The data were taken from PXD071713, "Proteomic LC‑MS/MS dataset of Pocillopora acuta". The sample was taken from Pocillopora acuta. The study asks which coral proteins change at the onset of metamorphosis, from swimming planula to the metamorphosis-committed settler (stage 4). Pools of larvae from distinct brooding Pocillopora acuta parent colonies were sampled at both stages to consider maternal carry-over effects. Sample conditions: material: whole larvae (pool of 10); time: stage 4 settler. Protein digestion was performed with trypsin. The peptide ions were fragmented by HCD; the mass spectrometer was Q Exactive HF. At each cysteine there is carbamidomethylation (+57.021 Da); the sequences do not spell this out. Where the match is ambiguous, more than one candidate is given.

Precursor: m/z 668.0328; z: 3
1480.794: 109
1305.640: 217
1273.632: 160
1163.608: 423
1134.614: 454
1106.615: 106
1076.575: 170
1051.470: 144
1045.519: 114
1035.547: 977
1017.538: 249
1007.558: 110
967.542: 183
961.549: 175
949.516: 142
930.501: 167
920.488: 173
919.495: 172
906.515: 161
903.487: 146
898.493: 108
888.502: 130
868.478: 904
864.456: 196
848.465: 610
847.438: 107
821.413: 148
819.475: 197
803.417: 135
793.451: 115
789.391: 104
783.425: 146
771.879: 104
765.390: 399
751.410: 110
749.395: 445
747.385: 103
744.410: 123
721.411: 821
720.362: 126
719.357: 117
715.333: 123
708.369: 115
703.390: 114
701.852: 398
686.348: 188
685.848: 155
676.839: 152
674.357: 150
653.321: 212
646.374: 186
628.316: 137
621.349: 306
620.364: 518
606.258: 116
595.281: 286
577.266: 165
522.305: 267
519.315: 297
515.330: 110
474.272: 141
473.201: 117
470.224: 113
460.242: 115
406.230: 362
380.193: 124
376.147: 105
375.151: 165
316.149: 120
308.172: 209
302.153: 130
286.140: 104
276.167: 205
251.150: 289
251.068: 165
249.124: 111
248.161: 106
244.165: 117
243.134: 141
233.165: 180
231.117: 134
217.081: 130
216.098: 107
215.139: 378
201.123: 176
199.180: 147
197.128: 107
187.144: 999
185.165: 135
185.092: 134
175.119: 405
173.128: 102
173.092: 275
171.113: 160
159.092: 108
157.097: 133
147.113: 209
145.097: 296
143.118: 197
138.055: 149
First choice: TIGIHPTVSEVFTTLGTTK
Reliability: near certain
Modified residues: none | Molecular formula: C90H148N22O29 | Mass error: -0.8 ppm | Bond coverage: 12 of 18 | Neutral mass: 2001.077 Da
Peaks accounted for:
147.113 y1
187.144 a2
197.128 b2-H2O
215.139 b2
244.165 a3
248.161 y2
308.172 GIH internal
316.149 VSE internal
406.230 y4
519.315 y5
522.305 b5
620.364 y6
721.411 y7
819.475 b8
868.478 y8
888.502 b9-H2O
906.515 b9
919.495 b18-H2O++
967.542 y9
1007.558 a10
1017.538 b10-H2O
1035.547 b10
1134.614 b11
1480.794 y14
Probably co-isolated: TASDIVQFALDR (2+), giving b2 173.092, y1 175.119, b4 375.151, y4 474.272, y6 749.395, y7 848.465, y8 961.549, y9 1076.575, y10 1163.608